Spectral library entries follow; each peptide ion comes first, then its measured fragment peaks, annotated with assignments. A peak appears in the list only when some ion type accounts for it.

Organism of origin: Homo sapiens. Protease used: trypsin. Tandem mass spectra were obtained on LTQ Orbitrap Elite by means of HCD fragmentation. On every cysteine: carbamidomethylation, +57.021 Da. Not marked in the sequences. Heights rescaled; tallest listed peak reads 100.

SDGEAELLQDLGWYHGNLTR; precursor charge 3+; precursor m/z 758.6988
136.08	28	Imm-Y
159.08	16	internal-GE-CO
159.09	21	Imm-W
175.07	27	a2
187.07	54	internal-GE
201.09	37	internal-EA
203.07	50	b2
215.14	17	internal-LT
243.13	16	internal-EL
244.09	24	internal-QD
258.11	25	internal-GEA
260.09	49	b3
314.17	29	internal-AEL
357.18	33	internal-LQD
361.13	15	a4
371.12	17	b4-H2O
389.13	23	b4
560.31	64	y5
608.81	27	y10 2+
609.31	27	y10 2+ M+1
666.32	18	y11 2+
697.37	83	y6
721.35	23	y12-H2O 2+
721.85	52	y12-NH3 2+
730.36	31	y12 2+
786.89	44	y13 2+
843.44	31	y14 2+
860.43	71	y7
907.96	17	y15 2+
943.48	17	y16 2+
1046.52	31	y8
1103.54	100	y9
1216.61	36	y10
1331.65	42	y11
1459.70	28	y12
Reliability: 0.99

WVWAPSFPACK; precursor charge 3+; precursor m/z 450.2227
120.08	100	Imm-F
129.10	5	y1-H2O
133.04	5	Imm-C(cam)
141.10	4	internal-AP-CO
147.11	7	y1
159.09	20	Imm-W
169.10	5	internal-AP
230.13	4	internal-WA-CO
238.12	27	y4 2+
258.12	7	internal-WA
258.16	20	a2
286.15	16	b2
289.13	4	y2-H2O
290.11	3	y2-NH3
307.14	27	y2
329.13	11	internal-PAC
378.18	16	y3
457.22	3	y4-H2O
472.23	11	b3
475.23	54	y4
543.27	15	b4
622.30	6	y5
709.34	3	y6
Reliability: 0.99

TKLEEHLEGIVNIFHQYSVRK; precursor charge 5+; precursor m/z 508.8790
120.08	24	Imm-F
129.10	72	y1-H2O
136.08	9	Imm-Y
200.14	19	internal-NI-CO
228.13	9	internal-NI
230.15	12	b2
285.14	29	internal-FH
369.69	15	b6 2+
459.25	64	y7 2+
489.31	17	y4
490.75	10	b8 2+
519.27	100	b9 2+
532.78	64	y8 2+
575.81	35	b10 2+
589.33	26	y9 2+
637.83	23	y10-NH3 2+
646.35	68	y10 2+
647.34	20	y16 3+
652.37	37	y5
687.37	10	y11-NH3 2+
695.87	14	y11 2+
738.38	22	b6
780.43	55	y6
851.46	10	b7
917.49	25	y7
1037.53	16	b9
1064.56	18	y8
1150.61	10	b10
Reliability: 0.99